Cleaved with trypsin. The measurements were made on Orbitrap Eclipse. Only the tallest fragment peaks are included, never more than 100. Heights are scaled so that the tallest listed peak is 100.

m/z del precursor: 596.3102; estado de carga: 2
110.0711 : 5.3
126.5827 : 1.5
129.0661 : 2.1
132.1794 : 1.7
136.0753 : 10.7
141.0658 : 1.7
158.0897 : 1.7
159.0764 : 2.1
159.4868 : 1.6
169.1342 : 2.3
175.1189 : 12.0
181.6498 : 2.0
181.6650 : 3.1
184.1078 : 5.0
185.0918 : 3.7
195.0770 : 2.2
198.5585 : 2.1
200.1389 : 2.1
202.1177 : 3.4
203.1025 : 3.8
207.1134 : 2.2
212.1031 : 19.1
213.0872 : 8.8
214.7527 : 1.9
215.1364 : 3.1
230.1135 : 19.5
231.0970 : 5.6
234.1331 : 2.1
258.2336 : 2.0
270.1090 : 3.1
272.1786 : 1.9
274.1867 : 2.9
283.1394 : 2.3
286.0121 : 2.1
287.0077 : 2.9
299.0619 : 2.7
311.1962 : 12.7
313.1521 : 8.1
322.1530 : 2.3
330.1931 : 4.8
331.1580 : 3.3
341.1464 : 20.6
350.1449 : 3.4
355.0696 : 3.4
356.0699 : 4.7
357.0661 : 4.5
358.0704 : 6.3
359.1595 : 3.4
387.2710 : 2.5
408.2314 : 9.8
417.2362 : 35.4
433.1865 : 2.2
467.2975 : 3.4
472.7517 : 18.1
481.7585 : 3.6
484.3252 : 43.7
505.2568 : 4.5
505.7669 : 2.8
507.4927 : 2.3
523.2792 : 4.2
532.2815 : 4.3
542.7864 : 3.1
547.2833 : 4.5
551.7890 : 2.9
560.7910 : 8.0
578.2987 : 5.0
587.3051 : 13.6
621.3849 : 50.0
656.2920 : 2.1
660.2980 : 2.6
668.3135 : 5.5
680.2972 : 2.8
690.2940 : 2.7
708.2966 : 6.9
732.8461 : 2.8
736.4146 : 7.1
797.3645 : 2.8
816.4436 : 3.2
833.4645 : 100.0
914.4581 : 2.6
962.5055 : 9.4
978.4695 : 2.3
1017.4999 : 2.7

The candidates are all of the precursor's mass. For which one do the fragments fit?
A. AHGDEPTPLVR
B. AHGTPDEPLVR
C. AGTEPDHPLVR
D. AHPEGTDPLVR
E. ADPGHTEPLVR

Option: C; peptide: AGTEPDHPLVR. Counting the matched b and y ions gives 7 for A, 7 for B, 18 for C, 7 for D and 8 for E.

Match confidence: high
Peak assignments:
- 110.0711: H immonium
- 129.0661: b2
- 141.0658: internal GT-18
- 158.0897: y1-17
- 159.0764: internal GT
- 175.1189: y1
- 185.0918: internal PD-28
- 202.1177: a3
- 203.1025: internal TE-28
- 212.1031: b3-18
- 213.0872: internal PD
- 230.1135: b3
- 231.0970: internal TE
- 274.1867: y2
- 311.1962: y5^2
- 341.1464: b4-18
- 350.1449: internal PDH
- 359.1595: b4
- 387.2710: y3
- 408.2314: y7-18^2
- 417.2362: y7^2
- 467.2975: y4-17
- 472.7517: y8-18^2
- 481.7585: y8^2
- 484.3252: y4
- 523.2792: y9-18^2
- 532.2815: y9^2
- 551.7890: y10-18^2
- 560.7910: y10^2
- 587.3051: precursor-18^2
- 621.3849: y5
- 680.2972: a7
- 690.2940: b7-18
- 708.2966: b7
- 736.4146: y6
- 816.4436: y7-17
- 833.4645: y7
- 962.5055: y8
- 1017.4999: b10